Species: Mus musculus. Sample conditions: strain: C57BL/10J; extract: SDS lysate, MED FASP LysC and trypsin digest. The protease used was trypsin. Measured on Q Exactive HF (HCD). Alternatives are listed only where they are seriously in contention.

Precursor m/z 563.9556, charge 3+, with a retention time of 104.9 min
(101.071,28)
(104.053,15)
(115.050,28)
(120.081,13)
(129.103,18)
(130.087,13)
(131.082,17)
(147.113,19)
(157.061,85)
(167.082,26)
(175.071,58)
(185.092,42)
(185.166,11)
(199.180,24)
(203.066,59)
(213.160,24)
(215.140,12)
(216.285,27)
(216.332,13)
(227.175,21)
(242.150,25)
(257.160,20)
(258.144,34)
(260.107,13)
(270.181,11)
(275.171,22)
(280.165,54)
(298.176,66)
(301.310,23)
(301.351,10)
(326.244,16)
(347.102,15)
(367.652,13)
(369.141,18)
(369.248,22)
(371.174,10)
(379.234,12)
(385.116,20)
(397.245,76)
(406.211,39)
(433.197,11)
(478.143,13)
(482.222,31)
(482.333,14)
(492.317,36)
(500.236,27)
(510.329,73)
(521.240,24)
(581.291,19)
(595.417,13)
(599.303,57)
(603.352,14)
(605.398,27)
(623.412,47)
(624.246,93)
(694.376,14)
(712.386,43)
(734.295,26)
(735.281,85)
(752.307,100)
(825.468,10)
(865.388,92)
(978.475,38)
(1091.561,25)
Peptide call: SDPSIVLLLQCDMQK
Match probability: 99%
Monoisotopic mass: 1688.8477 Da
Precursor error: -1.6 ppm
Share of listed intensity explained: 80%
Precursor neutral mass: 1688.845 Da
Identified fragments:
(101.071,28) imm Q
(104.053,15) imm M
(115.050,28) ?
(120.081,13) ?
(129.103,18) y(1)-H2O
(130.087,13) y(1)-NH3
(131.082,17) ?
(147.113,19) y(1)
(157.061,85) ?
(167.082,26) PS-H2O internal
(175.071,58) a(2)
(185.092,42) PS internal
(185.166,11) IV-CO internal
(199.180,24) LL-CO internal
(203.066,59) b(2)
(213.160,24) IV internal
(215.140,12) ?
(216.285,27) ?
(216.332,13) ?
(227.175,21) LL internal
(242.150,25) LQ internal
(257.160,20) y(2)-H2O
(258.144,34) y(2)-NH3
(260.107,13) MQ internal
(270.181,11) ?
(275.171,22) y(2)
(280.165,54) PSI-H2O internal
(298.176,66) PSI internal
(301.310,23) ?
(301.351,10) ?
(326.244,16) IVL internal
(347.102,15) QCD internal
(367.652,13) y(6)-H2O++
(369.141,18) b(4)-H2O
(369.248,22) ?
(371.174,10) ?
(379.234,12) ?
(385.116,20) ?
(397.245,76) PSIV internal
(406.211,39) y(3)
(433.197,11) y(7)++
(478.143,13) QCDM internal
(482.222,31) b(5)-H2O
(482.333,14) ?
(492.317,36) ?
(500.236,27) b(5)
(510.329,73) PSIVL internal
(521.240,24) y(4)
(581.291,19) b(6)-H2O
(595.417,13) ?
(599.303,57) b(6)
(603.352,14) ?
(605.398,27) ?
(623.412,47) PSIVLL internal
(624.246,93) y(5)
(694.376,14) b(7)-H2O
(712.386,43) b(7)
(734.295,26) y(6)-H2O
(735.281,85) y(6)-NH3
(752.307,100) y(6)
(825.468,10) b(8)
(865.388,92) y(7)
(978.475,38) y(8)
(1091.561,25) y(9)